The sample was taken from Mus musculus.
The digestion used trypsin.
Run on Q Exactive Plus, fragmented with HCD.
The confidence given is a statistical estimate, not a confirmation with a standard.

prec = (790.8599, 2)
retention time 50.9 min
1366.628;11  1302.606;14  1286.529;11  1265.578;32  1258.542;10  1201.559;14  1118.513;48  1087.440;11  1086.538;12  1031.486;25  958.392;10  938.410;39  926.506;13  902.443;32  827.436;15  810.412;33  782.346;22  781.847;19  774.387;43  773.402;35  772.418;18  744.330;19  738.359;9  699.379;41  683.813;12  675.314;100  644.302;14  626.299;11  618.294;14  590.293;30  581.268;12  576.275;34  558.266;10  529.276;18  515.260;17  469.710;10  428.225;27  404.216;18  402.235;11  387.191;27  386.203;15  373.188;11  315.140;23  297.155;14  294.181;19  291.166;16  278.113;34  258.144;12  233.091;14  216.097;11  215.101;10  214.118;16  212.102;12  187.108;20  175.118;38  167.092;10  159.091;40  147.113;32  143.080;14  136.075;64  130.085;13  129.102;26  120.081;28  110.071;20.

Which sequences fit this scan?
#1 DVTNNVH[Carbamidomethyl]YENYR | 90%

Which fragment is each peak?
Imm-H 110.07 | Imm-Y 136.08 | y1+ 175.12 | a2+ 187.11 | b2+ 215.10 | y6++ 469.71 | y8++ 576.28 | y4+ 581.27 | y10++ 683.81 | y5+ 744.33 | prec-H2O++ 781.85 | prec-NH3++ 782.35 | y6+ 938.41 | y9+ 1265.58 | y10+ 1366.63

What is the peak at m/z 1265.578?
m/z 1265.578 is assigned as y9+, that is, the last 9 residues (NNVHYENYR), charge 1+.

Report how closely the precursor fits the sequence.
The error is +2.3 ppm, given a calculated m/z of 790.8580.

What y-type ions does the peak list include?
y1, y4, y5, y6, y8, y9 and y10.

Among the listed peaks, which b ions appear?
b2.